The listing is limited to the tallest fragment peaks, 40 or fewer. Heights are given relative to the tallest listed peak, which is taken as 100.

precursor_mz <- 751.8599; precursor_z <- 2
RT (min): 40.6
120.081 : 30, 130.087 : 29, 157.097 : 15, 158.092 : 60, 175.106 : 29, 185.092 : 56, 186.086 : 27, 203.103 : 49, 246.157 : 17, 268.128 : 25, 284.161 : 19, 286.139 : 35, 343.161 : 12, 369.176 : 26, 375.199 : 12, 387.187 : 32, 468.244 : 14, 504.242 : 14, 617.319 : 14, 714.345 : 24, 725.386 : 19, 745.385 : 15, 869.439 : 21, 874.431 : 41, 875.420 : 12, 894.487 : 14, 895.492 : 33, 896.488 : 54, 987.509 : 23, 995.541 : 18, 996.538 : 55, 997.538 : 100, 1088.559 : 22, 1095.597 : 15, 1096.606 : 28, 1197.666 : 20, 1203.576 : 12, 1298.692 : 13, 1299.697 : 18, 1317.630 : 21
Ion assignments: 246.157 y2 +AR, 375.199 y3 +E, 504.242 y4 +E, 745.385 y6 +QL, 874.431 y7 +E, 987.509 y8 +L, 1088.559 y9 +T, 1203.576 y10 +D, 1317.630 y11 +N, 186.086 b2 +[Carbamidomethyl]-GA, 158.092 a2
Best hit: [Carbamidomethyl]-GANDTLEQLEEAR (55%) or something unlisted (45%)

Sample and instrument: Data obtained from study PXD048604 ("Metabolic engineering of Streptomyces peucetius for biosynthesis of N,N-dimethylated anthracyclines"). The analysed material came from Streptomyces peucetius subsp. caesius. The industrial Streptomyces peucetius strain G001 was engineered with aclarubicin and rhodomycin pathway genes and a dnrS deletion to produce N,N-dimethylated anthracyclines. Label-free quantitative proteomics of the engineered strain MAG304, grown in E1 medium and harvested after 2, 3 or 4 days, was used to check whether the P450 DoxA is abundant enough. Protease: trypsin. Fragmentation: HCD; instrument: Q Exactive HF.